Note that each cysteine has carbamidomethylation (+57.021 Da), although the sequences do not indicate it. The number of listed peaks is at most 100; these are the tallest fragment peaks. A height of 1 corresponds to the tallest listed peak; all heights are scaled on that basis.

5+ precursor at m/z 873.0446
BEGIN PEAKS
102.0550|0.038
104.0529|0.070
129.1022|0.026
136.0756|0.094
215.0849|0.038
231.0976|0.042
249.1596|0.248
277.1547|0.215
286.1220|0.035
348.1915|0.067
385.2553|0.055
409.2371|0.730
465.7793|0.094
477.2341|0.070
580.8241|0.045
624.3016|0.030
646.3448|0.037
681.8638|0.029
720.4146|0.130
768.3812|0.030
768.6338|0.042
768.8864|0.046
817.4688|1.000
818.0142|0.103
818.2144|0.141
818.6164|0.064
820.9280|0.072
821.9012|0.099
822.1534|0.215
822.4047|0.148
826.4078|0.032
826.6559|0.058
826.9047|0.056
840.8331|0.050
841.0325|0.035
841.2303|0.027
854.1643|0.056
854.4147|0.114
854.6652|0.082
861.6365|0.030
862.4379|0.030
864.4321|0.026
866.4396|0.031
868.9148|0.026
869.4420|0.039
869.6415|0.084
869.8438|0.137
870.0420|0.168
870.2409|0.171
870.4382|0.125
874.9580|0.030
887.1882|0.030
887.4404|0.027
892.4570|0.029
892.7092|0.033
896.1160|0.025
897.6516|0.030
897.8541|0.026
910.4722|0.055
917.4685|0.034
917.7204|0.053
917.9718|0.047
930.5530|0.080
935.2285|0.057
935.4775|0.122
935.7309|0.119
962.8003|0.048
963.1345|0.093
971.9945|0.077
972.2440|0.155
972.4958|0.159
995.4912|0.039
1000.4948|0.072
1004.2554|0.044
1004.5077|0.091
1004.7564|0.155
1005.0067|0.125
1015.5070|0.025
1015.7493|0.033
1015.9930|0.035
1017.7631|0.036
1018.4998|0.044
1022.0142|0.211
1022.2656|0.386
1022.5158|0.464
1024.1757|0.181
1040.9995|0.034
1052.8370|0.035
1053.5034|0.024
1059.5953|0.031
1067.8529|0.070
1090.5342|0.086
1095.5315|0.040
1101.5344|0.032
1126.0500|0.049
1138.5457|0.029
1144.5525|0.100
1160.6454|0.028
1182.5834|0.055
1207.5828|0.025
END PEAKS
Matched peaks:
| m/z | ion |
|---|---|
| 385.2553 | y3 |
| 720.4146 | y6 |
| 817.4688 | y7 |
| 409.2371 | y7(2+) |
| 930.5530 | y8 |
| 465.7793 | y8(2+) |
| 1059.5953 | y9 |
| 1160.6454 | y10 |
| 580.8241 | y10(2+) |
| 646.3448 | y11(2+) |
| 681.8638 | y12(2+) |
| 874.9580 | y16(2+) |
| 910.4722 | y17(2+) |
| 277.1547 | b2 |
| 348.1915 | b3 |
| 477.2341 | b4 |
| 624.3016 | b5 |
| 1040.9995 | b19(2+) |
| 1090.5342 | b20(2+) |
| 1126.0500 | b21(2+) |
| 1207.5828 | b22(2+) |
| 962.8003 | b27(3+) |
| 1000.4948 | b28(3+) |
| 1024.1757 | b29(3+) |
| 1067.8529 | b30(3+) |
| 1101.5344 | b31(3+) |
| 1144.5525 | b32(3+) |
| 866.4396 | y16-NH3(2+) |
| 249.1596 | a2 |
| 869.4420 | p-H2O(5+) |
| 869.6415 | p-NH3(5+) |
| 231.0976 | TE internal |
| 102.0550 | E immonium |
| 104.0529 | M immonium |
| 136.0756 | Y immonium |
| 869.8438 | p-NH3(5+) iso1 |
| 870.0420 | p-NH3(5+) iso2 |
| 870.2409 | p-NH3(5+) iso3 |
| 963.1345 | b27(3+) iso1 |
Proposed sequence: YLAEFATGNDRKEAAENSLVAYKAASDIAMTELPPTHPIR (confidence 0.90)
Monoisotopic mass: 4360.1798 Da
Error: +1.6 ppm
Explained intensity: 50%
Backbone bonds with an ion: 19 of 39
Protein: 14-3-3 protein epsilon (YWHAE, P62258)
Position in protein: 131-170
Organism: Homo sapiens
Measured neutral mass: 4360.187 Da

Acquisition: The biological material was derived from Homo sapiens. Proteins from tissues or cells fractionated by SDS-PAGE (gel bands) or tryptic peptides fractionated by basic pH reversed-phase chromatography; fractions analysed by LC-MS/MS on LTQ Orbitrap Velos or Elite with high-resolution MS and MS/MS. Experimental condition: clinical group: histologically normal; time: fetal; material: ovary; extract: basic reversed-phase peptide fractionation; method: basic reversed-phase fractionation, LTQ Orbitrap Velos; fraction: 16. Proteins were proteolysed with trypsin. Frag. method: HCD.